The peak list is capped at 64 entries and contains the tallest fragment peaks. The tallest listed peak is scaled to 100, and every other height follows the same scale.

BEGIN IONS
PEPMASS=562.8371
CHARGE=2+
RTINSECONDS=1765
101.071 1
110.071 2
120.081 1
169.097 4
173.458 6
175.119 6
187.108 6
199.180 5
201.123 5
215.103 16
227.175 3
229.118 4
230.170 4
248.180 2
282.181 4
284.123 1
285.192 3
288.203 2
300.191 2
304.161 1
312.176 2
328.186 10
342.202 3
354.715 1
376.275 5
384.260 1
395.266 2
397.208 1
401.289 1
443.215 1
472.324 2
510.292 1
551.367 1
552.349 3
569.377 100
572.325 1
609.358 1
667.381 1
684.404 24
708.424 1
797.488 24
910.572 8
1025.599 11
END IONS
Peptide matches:
  (+229.16)-LHEVLER | 0.55
  (+229.16)-HLEDLIR | 0.35
Peak identities, assuming the first:
175.12,y1 +R
304.16,y2 +E
609.36,b3 +(+229.16)-LHE
708.42,b4 +V
354.72,b4^2+
110.07,Imm-H
230.17,cleaved tag

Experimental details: Sample source (organism): Homo sapiens. Experimental condition: material: sperm from semen; clinical group: normal. The proteins were cleaved with trypsin. Measured on Orbitrap Fusion (HCD).